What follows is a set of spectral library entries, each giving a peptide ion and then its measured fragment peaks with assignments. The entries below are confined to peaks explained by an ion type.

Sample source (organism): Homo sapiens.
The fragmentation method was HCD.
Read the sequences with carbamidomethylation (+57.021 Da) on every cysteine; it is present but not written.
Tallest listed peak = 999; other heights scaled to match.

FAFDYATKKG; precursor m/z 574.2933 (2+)
120.081; 999 [immonium F]
929.477; 484 [y8]
191.119; 406 [a2]
782.404; 381 [y7]
219.114; 351 [b2]
136.076; 296 [immonium Y]
1000.506; 231 [y9]
667.380; 193 [y6]
504.317; 171 [y5]
465.244; 142 [y8++]
433.278; 79 [y4]
204.135; 71 [y2]
500.760; 71 [y9++]
263.103; 59 [int FD]
235.108; 58 [int YA]
332.229; 54 [y3]
426.166; 37 [int FDY]
334.195; 36 [y6++]
565.286; 35 [precursor-H2O++]
Reliability: 99%

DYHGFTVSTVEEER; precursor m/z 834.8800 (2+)
1253.600; 999 [y11]
695.832; 821 [y12++]
416.156; 553 [b3]
1049.510; 517 [y9]
849.394; 395 [y7]
1196.578; 322 [y10]
110.069; 302 [immonium H]
398.145; 269 [b3-H2O]
473.177; 265 [b4]
948.461; 242 [y8]
620.245; 181 [b5]
826.374; 168 [precursor-H2O++ isotope]
304.161; 167 [y2]
825.873; 149 [precursor-H2O++]
777.362; 133 [y13++]
592.251; 124 [a5]
686.830; 106 [y12-H2O++]
762.359; 89 [y6]
802.348; 89 [b7-H2O]
433.204; 85 [y3]
703.285; 82 [b6-H2O]
301.129; 80 [int YH]
721.295; 74 [b6]
562.247; 65 [y4]
1235.583; 55 [y11-H2O]
661.312; 52 [y5]
820.356; 49 [b7]
342.155; 46 [int HGF]
251.102; 45 [a2]
1390.665; 38 [y12]
1089.497; 31 [b10-H2O]
907.395; 28 [b8]
990.427; 24 [b9-H2O]
1031.499; 21 [y9-H2O]
Reliability: 99%

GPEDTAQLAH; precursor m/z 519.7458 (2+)
127.087; 999 [a2]
155.081; 978 [b2]
156.076; 914 [y1]
755.366; 784 [y7]
884.409; 589 [y8]
227.116; 445 [y2]
640.344; 428 [y6]
539.293; 423 [y5]
491.235; 341 [y9++]
340.198; 329 [y3]
284.123; 323 [b3]
399.150; 315 [b4]
110.071; 236 [immonium H]
342.129; 221 [int PED]
468.256; 171 [y4]
451.231; 155 [y4-NH3]
737.354; 154 [y7-H2O]
256.129; 117 [a3]
511.243; 101 [precursor-H2O++ isotope]
381.140; 99 [b4-H2O]
510.740; 90 [precursor-H2O++]
450.245; 86 [y4-H2O]
266.113; 85 [b3-H2O]
416.178; 82 [int DTAQ]
301.150; 82 [int TAQ]
313.187; 80 [int AQL]
500.198; 76 [b5]
245.077; 67 [int ED]
482.230; 65 [y9-H2O++]
209.103; 62 [y2-H2O]
571.237; 48 [b6]
414.234; 48 [int TAQL]
482.724; 48 [y9-NH3++]
Reliability: 99%

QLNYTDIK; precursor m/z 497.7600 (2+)
260.197; 999 [y2]
717.323; 795 [b6-H2O]
129.102; 727 [y1-H2O]
753.378; 606 [y6]
147.113; 605 [y1]
214.155; 405 [a2]
476.272; 389 [y4]
130.087; 367 [y1-NH3]
136.076; 330 [immonium Y]
339.167; 326 [b3-NH3]
375.224; 286 [y3]
639.336; 243 [y5]
736.353; 238 [y6-NH3]
224.139; 236 [b2-H2O]
488.760; 119 [precursor-H2O++]
866.456; 101 [y7]
250.119; 98 [int NY-CO]
225.123; 96 [b2-NH3]
242.186; 93 [y2-H2O]
380.145; 90 [int YTD]
278.113; 76 [int NY]
494.188; 66 [int NYTD]
Reliability: 90%

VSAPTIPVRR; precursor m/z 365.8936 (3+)
498.802; 999 [y9++]
419.767; 795 [y7++]
455.286; 553 [y8++]
527.343; 374 [y4]
175.119; 291 [y1]
159.113; 174 [a2]
510.315; 170 [y4-NH3]
280.180; 166 [y7+++]
169.097; 158 [b2-H2O]
199.108; 125 [int PT]
371.241; 120 [y6++]
264.175; 99 [y4++]
270.145; 99 [int APT]
181.097; 96 [int PT-H2O]
187.108; 87 [b2]
411.259; 73 [int TIPV]
240.134; 47 [b3-H2O]
320.715; 47 [y5++]
489.797; 43 [y9-H2O++]
159.078; 38 [int SA]
410.760; 38 [y7-H2O++]
362.237; 29 [y6-H2O++]
353.231; 29 [int PVR]
171.113; 27 [int PT-CO]
Reliability: 99%